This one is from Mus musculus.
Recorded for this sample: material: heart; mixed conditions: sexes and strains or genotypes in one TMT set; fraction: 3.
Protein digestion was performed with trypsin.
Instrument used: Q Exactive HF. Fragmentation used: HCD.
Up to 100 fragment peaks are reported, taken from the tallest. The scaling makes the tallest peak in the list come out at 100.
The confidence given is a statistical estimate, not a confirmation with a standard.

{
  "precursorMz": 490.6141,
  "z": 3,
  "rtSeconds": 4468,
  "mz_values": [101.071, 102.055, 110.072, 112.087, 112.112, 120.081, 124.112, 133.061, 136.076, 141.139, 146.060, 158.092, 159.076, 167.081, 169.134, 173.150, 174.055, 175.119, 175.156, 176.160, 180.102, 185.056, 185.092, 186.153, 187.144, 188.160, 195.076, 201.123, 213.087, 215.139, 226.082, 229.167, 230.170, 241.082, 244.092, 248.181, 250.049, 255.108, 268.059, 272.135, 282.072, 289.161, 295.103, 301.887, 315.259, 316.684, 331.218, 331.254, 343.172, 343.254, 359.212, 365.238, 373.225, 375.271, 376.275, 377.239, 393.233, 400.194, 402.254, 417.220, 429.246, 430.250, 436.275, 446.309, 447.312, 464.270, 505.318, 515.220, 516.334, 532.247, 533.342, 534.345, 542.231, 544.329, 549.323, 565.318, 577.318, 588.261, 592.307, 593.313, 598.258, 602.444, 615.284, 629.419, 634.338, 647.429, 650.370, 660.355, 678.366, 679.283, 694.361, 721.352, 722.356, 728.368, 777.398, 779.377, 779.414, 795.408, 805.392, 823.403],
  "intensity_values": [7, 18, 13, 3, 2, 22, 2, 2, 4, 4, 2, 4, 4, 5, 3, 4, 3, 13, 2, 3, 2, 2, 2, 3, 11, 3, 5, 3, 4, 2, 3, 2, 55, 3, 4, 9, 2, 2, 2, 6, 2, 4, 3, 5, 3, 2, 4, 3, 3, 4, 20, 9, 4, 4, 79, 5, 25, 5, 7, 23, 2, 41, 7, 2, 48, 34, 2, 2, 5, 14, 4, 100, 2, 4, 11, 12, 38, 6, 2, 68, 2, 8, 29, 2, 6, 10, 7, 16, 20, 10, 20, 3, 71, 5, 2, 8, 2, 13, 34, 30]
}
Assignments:
102.06	E immonium
136.08	Y immonium
159.08	internal SA
187.14	internal TL-CO
201.12	internal LS
215.14	internal TL
230.17	whole tag
365.24	a1
376.28	y1
393.23	b1
436.28	a2
447.31	y2
464.27	b2
516.33	y3-H2O
534.35	y3
565.32	a3
593.31	b3
629.42	y4-H2O
647.43	y4
694.36	a4
722.36	b4
795.41	a5
805.39	b5-H2O
823.40	b5
Ranking:
1. (+229.16)-YAEETLSAK(+229.16) - 99%
PTMs: a TMT 6/10/11-plex tag on the N-terminus and a TMT 6/10/11-plex tag on K9
Chemical formula: C60[13C]8H110N12[15N]2O21
Error: +1.7 ppm
Explained intensity: 57%
Bonds covered: 8 of 8
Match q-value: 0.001
Source protein: Obscurin (Obscn, A2AAJ9)
Location: 6756-6764
Protein's organism: Mus musculus
Neutral mass: 1468.820 Da
Order not shown by the fragments: none
Probably co-isolated: (+229.16)-EAFTIM(+15.99)DQNR [z=3] - y1 175.12, y2 289.16, y3 417.22, b2 430.25, y4 532.25, b3 577.32, b4 678.37, y5 679.28